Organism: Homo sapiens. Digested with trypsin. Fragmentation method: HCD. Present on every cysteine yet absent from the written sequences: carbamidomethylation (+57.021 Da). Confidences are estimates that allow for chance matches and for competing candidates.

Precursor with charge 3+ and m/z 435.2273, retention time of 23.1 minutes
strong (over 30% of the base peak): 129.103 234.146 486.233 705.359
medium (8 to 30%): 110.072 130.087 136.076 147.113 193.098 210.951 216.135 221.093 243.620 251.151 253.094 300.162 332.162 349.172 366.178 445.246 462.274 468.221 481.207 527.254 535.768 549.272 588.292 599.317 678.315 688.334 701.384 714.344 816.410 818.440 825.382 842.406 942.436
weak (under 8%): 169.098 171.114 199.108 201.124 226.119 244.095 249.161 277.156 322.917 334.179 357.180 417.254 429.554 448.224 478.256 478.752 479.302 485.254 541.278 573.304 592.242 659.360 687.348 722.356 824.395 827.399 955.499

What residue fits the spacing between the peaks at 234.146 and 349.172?
The residue mass of asparagine (N) with deamidation is 115.027, which matches the gap of 115.026.

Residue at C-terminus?
That is lysine (K).

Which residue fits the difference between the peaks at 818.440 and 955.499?
Difference 137.059, in line with histidine (H) (residue mass 137.059).

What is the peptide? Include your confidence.
KGYIQDLHN(deam)SK [99%]

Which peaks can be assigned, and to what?
110.072 [imm(H)] | 129.103 [y1-H2O] | 130.087 [y1-NH3] | 136.076 [imm(Y)] | 147.113 [y1] | 169.098 [b2-NH3] | 193.098 [GY-CO internal] | 216.135 [y2-H2O] | 221.093 [GY internal] | 234.146 [y2] | 243.620 [y4²⁺] | 244.095 [QD internal] | 249.161 [YI-CO internal] | 251.151 [LH internal] | 253.094 [HN(deam) internal] | 277.156 [YI internal] | 300.162 [y5²⁺] | 332.162 [b3-NH3] | 334.179 [GYI internal] | 349.172 [y3] | 357.180 [IQD internal] | 366.178 [DLH internal] | 429.554 [parent-NH3³⁺] | 445.246 [b4-NH3] | 462.274 [b4] | 468.221 [y4-H2O] | 478.256 [b8²⁺] | 481.207 [DLHN(deam) internal] | 486.233 [y4] | 527.254 [b9-NH3²⁺] | 535.768 [b9²⁺] | 573.304 [b5-NH3] | 588.292 [y10²⁺] | 599.317 [y5] | 687.348 [b6-H2O] | 688.334 [b6-NH3] | 705.359 [b6] | 714.344 [y6] | 818.440 [b7] | 824.395 [y7-H2O] | 825.382 [y7-NH3] | 842.406 [y7] | 955.499 [b8]

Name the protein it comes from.
Chondroitin sulfate synthase 3 (CHSY3, Q70JA7), residues 376 to 386.